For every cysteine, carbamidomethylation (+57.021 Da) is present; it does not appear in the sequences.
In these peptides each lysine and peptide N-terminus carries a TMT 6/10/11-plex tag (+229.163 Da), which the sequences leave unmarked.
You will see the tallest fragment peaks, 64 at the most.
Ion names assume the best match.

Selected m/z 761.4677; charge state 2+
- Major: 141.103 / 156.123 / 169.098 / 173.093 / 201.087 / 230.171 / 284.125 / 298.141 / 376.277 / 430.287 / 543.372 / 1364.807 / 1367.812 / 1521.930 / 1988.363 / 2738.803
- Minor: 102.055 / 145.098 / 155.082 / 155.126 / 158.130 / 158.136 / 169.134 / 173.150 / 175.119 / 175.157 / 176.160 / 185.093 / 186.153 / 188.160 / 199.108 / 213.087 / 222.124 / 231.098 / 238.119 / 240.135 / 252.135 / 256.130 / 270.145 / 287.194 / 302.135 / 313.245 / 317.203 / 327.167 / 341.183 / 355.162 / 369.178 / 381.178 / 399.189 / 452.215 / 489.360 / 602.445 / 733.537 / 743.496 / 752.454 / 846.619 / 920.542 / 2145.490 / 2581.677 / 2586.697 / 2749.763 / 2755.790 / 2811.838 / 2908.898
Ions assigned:
376.277: y1 +K
733.537: y2 +K
846.619: y3 +L
287.194: b1 +G
752.454: p-H2O²⁺
1521.930: p
102.055: Imm-E
230.171: cleaved tag
Candidate: GMEELKK
Estimated probability: 0.90
Elemental formula: C59[13C]12H123N12[15N]3O18S; Monoisotopic mass: 1520.9205 Da; Precursor mass error: +0.2 ppm; Matched intensity: 25%; Neutral mass: 1520.921 Da

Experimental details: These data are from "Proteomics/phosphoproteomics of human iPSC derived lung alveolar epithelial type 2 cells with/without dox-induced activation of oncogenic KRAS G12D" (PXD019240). Origin (species): Homo sapiens. Recorded for this sample: strain: iPSC line with NKX2-1 GFP and SFTPC tdTomato reporters; material: iPSC-derived alveolar epithelial type 2 cells; genotype: doxycycline-inducible KRAS G12D in AAVS1; extract: whole proteome; tmt mix: doxycycline vs vehicle. For digestion, trypsin was used. For these measurements the instrument was Q Exactive HF-X. The software merged each recognised isotope cluster into one peak at charge 1.